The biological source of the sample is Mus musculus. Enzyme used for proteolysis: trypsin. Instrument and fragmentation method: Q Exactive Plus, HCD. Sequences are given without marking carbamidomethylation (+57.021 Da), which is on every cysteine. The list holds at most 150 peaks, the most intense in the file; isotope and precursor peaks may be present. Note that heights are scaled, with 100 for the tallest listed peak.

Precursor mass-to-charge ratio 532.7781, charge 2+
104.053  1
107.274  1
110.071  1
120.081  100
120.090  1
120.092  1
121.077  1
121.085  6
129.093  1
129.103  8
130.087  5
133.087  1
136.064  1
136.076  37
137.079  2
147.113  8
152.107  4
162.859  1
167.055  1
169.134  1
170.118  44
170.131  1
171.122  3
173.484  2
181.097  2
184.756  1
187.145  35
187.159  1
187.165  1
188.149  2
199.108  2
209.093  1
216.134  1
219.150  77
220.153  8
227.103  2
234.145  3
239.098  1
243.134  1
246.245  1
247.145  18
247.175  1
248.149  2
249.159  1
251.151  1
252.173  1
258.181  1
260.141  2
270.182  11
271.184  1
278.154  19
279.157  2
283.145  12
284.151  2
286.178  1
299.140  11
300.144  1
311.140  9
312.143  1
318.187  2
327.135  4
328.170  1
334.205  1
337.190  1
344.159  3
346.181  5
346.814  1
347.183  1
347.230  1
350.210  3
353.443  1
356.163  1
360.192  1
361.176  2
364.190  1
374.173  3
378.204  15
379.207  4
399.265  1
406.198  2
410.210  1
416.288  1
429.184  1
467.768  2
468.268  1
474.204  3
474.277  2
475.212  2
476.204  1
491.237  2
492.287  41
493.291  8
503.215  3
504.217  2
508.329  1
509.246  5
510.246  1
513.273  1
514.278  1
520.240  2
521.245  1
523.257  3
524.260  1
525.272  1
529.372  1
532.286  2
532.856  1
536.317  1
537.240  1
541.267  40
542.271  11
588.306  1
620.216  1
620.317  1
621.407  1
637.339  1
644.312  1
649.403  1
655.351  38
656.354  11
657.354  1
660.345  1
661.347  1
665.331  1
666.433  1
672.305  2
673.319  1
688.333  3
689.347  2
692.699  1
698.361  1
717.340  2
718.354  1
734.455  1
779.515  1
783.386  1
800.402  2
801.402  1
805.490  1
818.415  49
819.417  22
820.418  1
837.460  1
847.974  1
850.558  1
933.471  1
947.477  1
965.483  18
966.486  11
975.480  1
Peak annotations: 104.053 (imm M) | 120.081 (imm F) | 129.103 (y1-H2O) | 130.087 (y1-NH3) | 136.076 (imm Y) | 137.079 (imm Y iso1) | 147.113 (y1) | 219.150 (a2) | 220.153 (a2 iso1) | 247.145 (b2) | 248.149 (b2 iso1) | 260.141 (y2-H2O) | 278.154 (y2) | 279.157 (y2 iso1) | 283.145 (FY-CO internal) | 284.151 (FY-CO internal iso1) | 299.140 (YY-CO internal) | 300.144 (YY-CO internal iso1) | 311.140 (FY internal) | 312.143 (FY internal iso1) | 318.187 (K[hydroxyisobutyryl]M-CO internal) | 327.135 (YY internal) | 346.181 (K[hydroxyisobutyryl]M internal) | 347.183 (K[hydroxyisobutyryl]M internal iso1) | 350.210 (YK[hydroxyisobutyryl]-CO internal) | 378.204 (YK[hydroxyisobutyryl] internal) | 379.207 (YK[hydroxyisobutyryl] internal iso1) | 410.210 (b3) | 474.204 (FYY internal) | 474.277 (y3-H2O) | 492.287 (y3) | 493.291 (y3 iso1) | 509.246 (YK[hydroxyisobutyryl]M internal) | 510.246 (YK[hydroxyisobutyryl]M internal iso1) | 541.267 (YYK[hydroxyisobutyryl] internal) | 542.271 (YYK[hydroxyisobutyryl] internal iso1) | 637.339 (y4-H2O) | 655.351 (y4) | 656.354 (y4 iso1) | 657.354 (y4 iso2) | 672.305 (YYK[hydroxyisobutyryl]M internal) | 688.333 (FYYK[hydroxyisobutyryl] internal) | 818.415 (y5) | 819.417 (y5 iso1) | 820.418 (y5 iso2) | 965.483 (y6) | 966.486 (y6 iso1)
Peptide: VFYYK[hydroxyisobutyryl]MK (prob. 0.90)
Chemical formula: C53H77N9O12S
Monoisotopic mass: 1063.5412 Da
Explained intensity: 76%
Bonds covered: 6 of 6
Protein: 14-3-3 protein epsilon (Ywhae, P62259)
Species: Mus musculus
Measured neutral mass: 1063.542 Da
Order not shown by the fragments: none